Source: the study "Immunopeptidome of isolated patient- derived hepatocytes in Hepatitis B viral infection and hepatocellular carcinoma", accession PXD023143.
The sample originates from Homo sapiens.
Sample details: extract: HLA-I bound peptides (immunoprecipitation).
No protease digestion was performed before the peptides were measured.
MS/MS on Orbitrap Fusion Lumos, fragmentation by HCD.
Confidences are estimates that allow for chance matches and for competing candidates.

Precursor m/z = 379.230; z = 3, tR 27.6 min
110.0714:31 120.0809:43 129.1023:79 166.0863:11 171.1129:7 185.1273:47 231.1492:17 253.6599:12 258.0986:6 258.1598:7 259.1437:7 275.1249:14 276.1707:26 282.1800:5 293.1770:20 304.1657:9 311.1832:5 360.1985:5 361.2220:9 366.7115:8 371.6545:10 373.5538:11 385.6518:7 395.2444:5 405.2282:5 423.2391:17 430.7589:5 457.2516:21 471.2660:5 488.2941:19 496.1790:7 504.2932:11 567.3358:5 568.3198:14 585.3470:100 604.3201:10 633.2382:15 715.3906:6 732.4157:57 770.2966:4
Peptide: KFKFPGRQK, probability 99%
Modified residues: none; Elemental formula: C54H86N16O11; Matched intensity: 63%; Backbone bonds with an ion: 5 of 8; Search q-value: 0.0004; Residues the ladder does not order: G6-K9
Assignments: 120.0809 [imm(F)] | 129.1023 [y1-H2O] | 258.1598 [b2-H2O] | 259.1437 [b2-NH3] | 276.1707 [b2] | 293.1770 [y5++] | 311.1832 [int. PGR] | 366.7115 [y6++] | 373.5538 [p-NH3+++] | 423.2391 [int. FKF] | 430.7589 [y7++] | 471.2660 [y4-NH3] | 488.2941 [y4] | 504.2932 [y8++] | 568.3198 [y5-NH3] | 585.3470 [y5] | 715.3906 [y6-NH3] | 732.4157 [y6]